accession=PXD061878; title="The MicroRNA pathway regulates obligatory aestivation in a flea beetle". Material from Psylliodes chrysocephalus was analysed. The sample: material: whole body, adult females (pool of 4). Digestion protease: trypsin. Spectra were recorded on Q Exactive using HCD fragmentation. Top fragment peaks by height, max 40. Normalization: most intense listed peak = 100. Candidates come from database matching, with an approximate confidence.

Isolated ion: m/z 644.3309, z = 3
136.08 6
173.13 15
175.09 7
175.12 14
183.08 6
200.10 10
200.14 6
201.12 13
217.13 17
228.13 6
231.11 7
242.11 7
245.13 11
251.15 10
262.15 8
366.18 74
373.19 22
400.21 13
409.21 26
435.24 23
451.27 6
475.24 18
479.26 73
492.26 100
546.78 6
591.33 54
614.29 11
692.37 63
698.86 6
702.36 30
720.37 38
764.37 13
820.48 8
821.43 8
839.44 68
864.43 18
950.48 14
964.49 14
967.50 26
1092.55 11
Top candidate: DIHIPGSPFQFTVGPYR
Probability correct: 0.99
Modifications: none | Theoretical neutral mass: 1929.9737 Da | Mass error: -1.5 ppm | Bond coverage: 11 of 16 | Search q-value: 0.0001 | Protein: Filamin (PSYICH_LOCUS4462, A0A9P0GBA2) | Protein positions: 492-508 | Organism: Psylliodes chrysocephalus | Neutral mass: 1929.971 Da
Annotation:
136.08: Y immonium
175.12: y1
201.12: a2
217.13: internal PF-CO
242.11: internal PGS
245.13: internal PF
251.15: internal IH
366.18: b3
373.19: internal PFQ
400.21: b8-H2O++
409.21: b8++
435.24: y3
451.27: a4
479.26: b4
492.26: y4
546.78: b10++
591.33: y5
614.29: internal PGSPFQ
692.37: y6
702.36: b7-H2O
720.37: b7
821.43: y7-H2O
839.44: y7
950.48: y8-NH3
964.49: b9
967.50: y8
1092.55: b10